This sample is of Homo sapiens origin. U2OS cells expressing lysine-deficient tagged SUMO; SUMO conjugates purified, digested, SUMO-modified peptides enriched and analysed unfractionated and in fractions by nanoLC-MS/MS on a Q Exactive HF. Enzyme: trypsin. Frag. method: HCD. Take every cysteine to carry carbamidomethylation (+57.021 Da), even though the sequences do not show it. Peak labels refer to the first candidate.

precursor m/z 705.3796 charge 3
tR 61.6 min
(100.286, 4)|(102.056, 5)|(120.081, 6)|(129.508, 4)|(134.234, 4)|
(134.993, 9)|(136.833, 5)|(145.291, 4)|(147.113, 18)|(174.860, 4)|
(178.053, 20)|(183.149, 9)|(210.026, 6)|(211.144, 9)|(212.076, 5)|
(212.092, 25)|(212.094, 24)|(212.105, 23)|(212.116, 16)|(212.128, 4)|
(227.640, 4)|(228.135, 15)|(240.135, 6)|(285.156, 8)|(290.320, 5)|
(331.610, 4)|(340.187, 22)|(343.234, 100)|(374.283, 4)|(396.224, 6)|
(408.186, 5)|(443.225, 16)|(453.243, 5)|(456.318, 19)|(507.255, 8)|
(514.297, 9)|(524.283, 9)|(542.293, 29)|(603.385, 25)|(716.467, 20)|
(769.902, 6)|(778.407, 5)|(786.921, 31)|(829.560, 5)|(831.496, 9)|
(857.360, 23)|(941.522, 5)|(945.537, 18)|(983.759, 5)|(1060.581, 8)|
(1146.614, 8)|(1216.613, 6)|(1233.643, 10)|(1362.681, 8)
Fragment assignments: 102.056 = immonium E; 120.081 = immonium F; 147.113 = y1; 183.149 = PL-CO internal; 211.144 = PL internal; 228.135 = VQ internal; 240.135 = b3-H2O; 285.156 = VQG internal; 340.187 = PLE internal; 343.234 = y3; 443.225 = b5; 456.318 = y4; 514.297 = a6; 524.283 = b6-H2O; 542.293 = b6; 603.385 = y5; 716.467 = y6; 778.407 = y14-NH3++; 786.921 = y14++; 831.496 = y7; 945.537 = y8; 1146.614 = y10; 1216.613 = y11-NH3; 1233.643 = y11; 1362.681 = y12
Top candidate: ASVQGVPLESSNNDIFLPVK
Reliability: almost certain, 99%
Mods: none | Precursor mass error: +5.4 ppm | Intensity explained: 63% | Cleavages seen: 12 of 19 | Species: Homo sapiens | Measured neutral mass: 2113.117 Da | Order not shown by the fragments: A1-G5, P7-L8, S11-N12, P18-V19